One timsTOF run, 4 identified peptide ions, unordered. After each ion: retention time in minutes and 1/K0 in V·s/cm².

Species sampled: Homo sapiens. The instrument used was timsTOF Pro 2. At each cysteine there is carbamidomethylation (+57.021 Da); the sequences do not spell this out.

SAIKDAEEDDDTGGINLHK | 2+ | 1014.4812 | 42.1 min | 1.194
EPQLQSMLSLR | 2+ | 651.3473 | 74.1 min | 0.985
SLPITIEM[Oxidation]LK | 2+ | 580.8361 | 71.6 min | 0.945
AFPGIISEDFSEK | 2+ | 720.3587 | 75.9 min | 1.006